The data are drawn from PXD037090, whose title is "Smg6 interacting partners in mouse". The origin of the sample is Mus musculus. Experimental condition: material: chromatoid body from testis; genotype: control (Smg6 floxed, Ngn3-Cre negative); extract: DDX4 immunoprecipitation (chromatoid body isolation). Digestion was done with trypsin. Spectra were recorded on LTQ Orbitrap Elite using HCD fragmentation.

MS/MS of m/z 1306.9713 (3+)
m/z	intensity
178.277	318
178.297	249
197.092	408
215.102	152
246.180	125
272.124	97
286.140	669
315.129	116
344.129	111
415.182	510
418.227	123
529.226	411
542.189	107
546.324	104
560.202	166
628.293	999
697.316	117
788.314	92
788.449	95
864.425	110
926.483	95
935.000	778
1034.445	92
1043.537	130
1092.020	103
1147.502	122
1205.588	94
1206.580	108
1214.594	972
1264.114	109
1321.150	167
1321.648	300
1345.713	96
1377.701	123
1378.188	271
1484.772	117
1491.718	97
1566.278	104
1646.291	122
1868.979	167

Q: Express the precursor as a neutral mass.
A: 3917.892 Da = 3 × (m/z − 1.00728).

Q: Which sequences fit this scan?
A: (ac)-TAAENVC(cam)YTLINVPMDSEPPSEISLKNDLEKGDVK - high, 99%

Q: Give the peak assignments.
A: b2-H2O at 197.09, b2 at 215.10, y2 at 246.18, AAE internal at 272.12, b3 at 286.14, AEN internal at 315.13, PMD internal at 344.13, b4 at 415.18, y4 at 418.23, b5 at 529.23, y5 at 546.32, PMDSE internal at 560.20, b6 at 628.29, b7 at 788.31, y7 at 788.45, y17-NH3 2+ at 926.48, y17 2+ at 935.00, y20-NH3 2+ at 1092.02, b10-H2O at 1147.50, y22-H2O 2+ at 1205.59, y22 2+ at 1214.59, y23 2+ at 1264.11, y24 2+ at 1321.15, y24 2+ M+1 at 1321.65, y12 at 1345.71, y25 2+ at 1377.70, y27 2+ at 1484.77, b13 at 1491.72, y28 2+ at 1566.28, y29 2+ at 1646.29, y17 at 1868.98

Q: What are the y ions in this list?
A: y2, y4, y5, y7, y12, y17, y22, y23, y24, y25, y27, y28 and y29.

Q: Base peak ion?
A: m/z 628.293, ion b6, the first 6 residues (TAAENV), charge 1+.